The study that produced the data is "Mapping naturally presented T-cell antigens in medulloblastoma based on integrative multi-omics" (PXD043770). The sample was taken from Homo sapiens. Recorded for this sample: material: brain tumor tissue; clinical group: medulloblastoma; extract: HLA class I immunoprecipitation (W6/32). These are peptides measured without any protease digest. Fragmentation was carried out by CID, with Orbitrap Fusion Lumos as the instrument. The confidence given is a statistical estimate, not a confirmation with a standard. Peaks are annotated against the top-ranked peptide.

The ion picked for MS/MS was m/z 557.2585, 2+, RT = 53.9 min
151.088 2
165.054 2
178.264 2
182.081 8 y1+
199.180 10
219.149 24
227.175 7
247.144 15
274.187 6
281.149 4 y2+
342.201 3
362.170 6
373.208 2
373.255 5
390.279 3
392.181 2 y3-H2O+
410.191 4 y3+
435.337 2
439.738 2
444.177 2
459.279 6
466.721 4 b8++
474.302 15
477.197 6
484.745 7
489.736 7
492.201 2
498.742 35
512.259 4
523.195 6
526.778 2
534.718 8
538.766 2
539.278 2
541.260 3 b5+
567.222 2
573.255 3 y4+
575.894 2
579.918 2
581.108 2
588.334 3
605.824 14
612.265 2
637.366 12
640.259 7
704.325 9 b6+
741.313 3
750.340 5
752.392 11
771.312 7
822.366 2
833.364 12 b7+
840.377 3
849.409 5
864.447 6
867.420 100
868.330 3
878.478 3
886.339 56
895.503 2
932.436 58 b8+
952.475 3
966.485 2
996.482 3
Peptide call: [Gln->pyro-Glu]-QSDKVYEVY
Match confidence: 0.98
PTMs: cyclisation to pyroglutamate on the N-terminus
Monoisotopic mass: 1112.5026 Da
Share of listed intensity explained: 19%
Bond coverage: 4 of 8
Source protein: Probable C-mannosyltransferase DPY19L4 (DPY19L4, Q7Z388)
Residues: 287-295
Order not shown by the fragments: Q1-V5
Probably mixed in: FVDDYTVRV, charge 2, m/z 557.28; its peaks: b2+ 247.14, y2+ 274.19, b3+ 362.17, y3+ 373.26, y4+ 474.30, b4+ 477.20, y5+ 637.37, b5+ 640.26, y6+ 752.39, b7+ 840.38, y7+ 867.42, y8+ 966.49, b8+ 996.48